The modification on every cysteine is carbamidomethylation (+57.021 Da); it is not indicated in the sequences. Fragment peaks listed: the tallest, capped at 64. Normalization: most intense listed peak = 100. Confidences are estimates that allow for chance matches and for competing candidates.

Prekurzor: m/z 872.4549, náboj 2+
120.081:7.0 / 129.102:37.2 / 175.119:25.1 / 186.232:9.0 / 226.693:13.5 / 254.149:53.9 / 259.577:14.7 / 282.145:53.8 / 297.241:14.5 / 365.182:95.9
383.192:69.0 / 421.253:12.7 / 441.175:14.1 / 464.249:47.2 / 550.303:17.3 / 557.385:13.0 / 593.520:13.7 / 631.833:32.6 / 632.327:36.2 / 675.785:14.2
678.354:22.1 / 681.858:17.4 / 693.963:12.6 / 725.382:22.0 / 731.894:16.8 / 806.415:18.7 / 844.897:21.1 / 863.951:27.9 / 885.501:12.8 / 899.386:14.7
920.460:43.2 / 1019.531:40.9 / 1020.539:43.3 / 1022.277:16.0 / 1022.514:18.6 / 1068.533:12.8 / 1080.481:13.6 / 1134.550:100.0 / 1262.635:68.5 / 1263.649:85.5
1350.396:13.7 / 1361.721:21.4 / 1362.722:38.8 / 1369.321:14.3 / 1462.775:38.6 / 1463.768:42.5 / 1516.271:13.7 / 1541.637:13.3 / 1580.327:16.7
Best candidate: [+27.9949]-PGVTVKDVNQQEFVR
Confidence in the match: 0.90
Modified residues: formylation on the N-terminus; Precursor error: +0.1 ppm; Backbone bonds with an ion: 11 of 14; Protein match: Small ribosomal subunit protein eS19 (Rps19, Q9CZX8); Organism: Mus musculus; Order not fixed by the main ion series: P1-V3, F13-V14
Peak identities: 175.119 = y1 | 421.253 = y3 | 550.303 = y4 | 678.354 = y5 | 806.415 = y6 | 920.460 = y7 | 1019.531 = y8 | 1134.550 = y9 | 1262.635 = y10 | 631.833 = y10++ | 1361.721 = y11 | 1462.775 = y12 | 731.894 = y12++ | 282.145 = b3 | 383.192 = b4 | 725.382 = b7 | 365.182 = b4-H2O | 464.249 = b5-H2O | 254.149 = a3 | 863.951 = p-NH3++ | 120.081 = F immonium | 1020.539 = y8 M+1 | 1463.768 = y12 M+1

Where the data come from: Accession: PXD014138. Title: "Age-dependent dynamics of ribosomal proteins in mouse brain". Sample from Mus musculus. Peptides were generated by digestion with trypsin. Run on Orbitrap Fusion.